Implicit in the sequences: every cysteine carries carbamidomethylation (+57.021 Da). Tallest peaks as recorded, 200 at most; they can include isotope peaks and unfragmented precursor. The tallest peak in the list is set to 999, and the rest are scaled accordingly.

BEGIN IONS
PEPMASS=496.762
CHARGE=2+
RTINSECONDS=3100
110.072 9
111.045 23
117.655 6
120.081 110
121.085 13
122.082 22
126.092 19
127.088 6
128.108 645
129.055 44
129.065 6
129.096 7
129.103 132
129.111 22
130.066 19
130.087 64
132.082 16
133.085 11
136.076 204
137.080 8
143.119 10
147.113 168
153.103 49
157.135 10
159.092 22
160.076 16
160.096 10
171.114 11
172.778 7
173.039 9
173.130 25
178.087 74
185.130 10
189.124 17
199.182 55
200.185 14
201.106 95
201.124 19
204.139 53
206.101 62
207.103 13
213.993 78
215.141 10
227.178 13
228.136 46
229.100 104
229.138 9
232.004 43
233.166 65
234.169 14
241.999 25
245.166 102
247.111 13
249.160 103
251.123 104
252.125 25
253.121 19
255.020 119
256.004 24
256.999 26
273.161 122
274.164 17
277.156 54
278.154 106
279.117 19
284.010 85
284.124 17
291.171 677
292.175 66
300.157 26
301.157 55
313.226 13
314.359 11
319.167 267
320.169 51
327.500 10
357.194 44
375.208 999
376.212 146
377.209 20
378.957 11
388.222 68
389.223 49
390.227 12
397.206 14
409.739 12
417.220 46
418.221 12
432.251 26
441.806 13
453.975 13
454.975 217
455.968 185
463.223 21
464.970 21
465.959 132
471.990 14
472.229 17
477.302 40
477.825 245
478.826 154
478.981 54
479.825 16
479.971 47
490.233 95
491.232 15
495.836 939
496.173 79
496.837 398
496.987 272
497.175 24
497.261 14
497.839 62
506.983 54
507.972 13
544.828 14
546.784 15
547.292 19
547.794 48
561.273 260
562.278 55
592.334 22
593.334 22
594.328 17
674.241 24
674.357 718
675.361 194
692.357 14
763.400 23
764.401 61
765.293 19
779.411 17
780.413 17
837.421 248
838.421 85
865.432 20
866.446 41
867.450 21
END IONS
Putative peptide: [+42.0106]-LYLADPMK (99%)
PTMs: acetylation on the N-terminus
Monoisotopic mass: 991.5049 Da
Bond coverage: 7 of 7
Protein match: Signal recognition particle 9 kDa protein (SRP9, P49458)
Location: 17-24
Species: Homo sapiens
Observed mass: 991.509 Da
Fragment matches:
128.108,a1
129.103,y1-H2O
130.087,y1-NH3
136.076,immonium Y
137.080,immonium Y iso1
147.113,y1
157.135,internal LA-CO
185.130,internal LA
201.106,internal PM-CO
229.100,internal PM
249.160,internal YL-CO
277.156,internal YL
278.154,y2
284.124,internal ADP
291.171,a2
292.175,a2 iso1
300.157,internal LAD
301.157,b2-H2O
319.167,b2
320.169,b2 iso1
357.194,y3-H2O
375.208,y3
376.212,y3 iso1
432.251,b3
463.223,internal YLAD
472.229,y4-H2O
490.233,y4
491.232,y4 iso1
561.273,y5
562.278,y5 iso1
674.357,y6
675.361,y6 iso1
837.421,y7
838.421,y7 iso1

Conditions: Origin (species): Homo sapiens. Digestion protease: trypsin. Fragmented using HCD.